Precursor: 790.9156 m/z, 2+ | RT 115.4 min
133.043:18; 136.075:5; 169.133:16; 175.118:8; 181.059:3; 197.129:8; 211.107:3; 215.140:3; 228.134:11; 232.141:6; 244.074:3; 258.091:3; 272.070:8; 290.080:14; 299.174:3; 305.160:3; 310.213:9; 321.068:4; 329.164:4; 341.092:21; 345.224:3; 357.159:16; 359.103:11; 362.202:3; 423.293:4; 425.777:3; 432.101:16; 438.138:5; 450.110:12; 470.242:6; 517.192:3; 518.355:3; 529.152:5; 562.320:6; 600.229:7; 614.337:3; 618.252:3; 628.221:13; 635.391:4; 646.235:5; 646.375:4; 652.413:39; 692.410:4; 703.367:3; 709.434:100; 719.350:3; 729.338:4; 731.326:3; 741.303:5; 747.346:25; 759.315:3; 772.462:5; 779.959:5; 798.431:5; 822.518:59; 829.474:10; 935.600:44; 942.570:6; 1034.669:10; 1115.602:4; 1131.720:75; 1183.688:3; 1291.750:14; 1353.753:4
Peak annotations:
| m/z | ion |
|---|---|
| 133.043 | imm(C(cam)) |
| 169.133 | int. PV-28 |
| 175.118 | y1 |
| 197.129 | int. PV |
| 232.141 | y2 |
| 258.091 | int. C[Carbamidomethyl]P |
| 272.070 | b2-18 |
| 290.080 | b2 |
| 310.213 | int. PVL |
| 321.068 | int. C[Carbamidomethyl]C[Carbamidomethyl] |
| 345.224 | y3 |
| 357.159 | int. C[Carbamidomethyl]PV |
| 423.293 | int. PVLL |
| 432.101 | b3-18 |
| 450.110 | b3 |
| 470.242 | int. C[Carbamidomethyl]PVL |
| 517.192 | int. C[Carbamidomethyl]C[Carbamidomethyl]PV |
| 529.152 | b4-18 |
| 628.221 | b5-18 |
| 635.391 | y6-17 |
| 646.235 | b5 |
| 646.375 | y12(2+) |
| 652.413 | y6 |
| 692.410 | y7-17 |
| 709.434 | y7 |
| 741.303 | b6-18 |
| 759.315 | b6 |
| 822.518 | y8 |
| 935.600 | y9 |
| 1034.669 | y10 |
| 1131.720 | y11 |
| 1291.750 | y12 |
Proposed peptide: EC[Carbamidomethyl]C[Carbamidomethyl]PVLLGPPLLGR
P(correct): 99%
Also possible: none found
PTMs: carbamidomethylation on C2 and carbamidomethylation on C3 | Precursor error: -3.0 ppm | Matched intensity: 75% | Bond coverage: 10 of 13 | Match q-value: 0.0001 | Source protein: Monocarboxylate transporter 1 (SLC16A1, P53985) | Position in protein: 398-411 | Observed mass: 1579.817 Da

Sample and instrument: The sample originates from Homo sapiens. Experimental condition: material: retinal pigment epithelium, organelle-enriched fraction; clinical group: early AMD (Minnesota Grading System stage 2). Proteins were digested with trypsin. MS used: Orbitrap Fusion Lumos.